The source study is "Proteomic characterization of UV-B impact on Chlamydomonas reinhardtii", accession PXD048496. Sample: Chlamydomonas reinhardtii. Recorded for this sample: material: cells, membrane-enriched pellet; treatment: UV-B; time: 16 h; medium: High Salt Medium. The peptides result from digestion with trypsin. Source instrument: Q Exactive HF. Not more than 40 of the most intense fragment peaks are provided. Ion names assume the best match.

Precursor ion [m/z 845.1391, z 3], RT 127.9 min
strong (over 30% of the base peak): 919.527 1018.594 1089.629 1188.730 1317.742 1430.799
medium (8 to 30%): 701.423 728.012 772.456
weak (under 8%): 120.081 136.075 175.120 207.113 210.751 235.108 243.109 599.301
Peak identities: 175.120 y1 +R, 701.423 y6, 772.456 y7 +A, 919.527 y8 +F, 1018.594 y9 +V, 1089.629 y10 +A, 1317.742 y12 +EV, 235.108 b2 +YA, 207.113 a2, 120.081 imm F, 136.075 imm Y
Peptide call: YALDNQTLALIEVAVFAVLEGKR
Match probability: 0.90
Modified residues: none
Molecular formula: C116H189N29O34
Theoretical neutral mass: 2532.3952 Da
Matched intensity: 76%
Bond coverage: 8 of 22
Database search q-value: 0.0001
Organism: Chlamydomonas reinhardtii
Precursor neutral mass: 2532.395 Da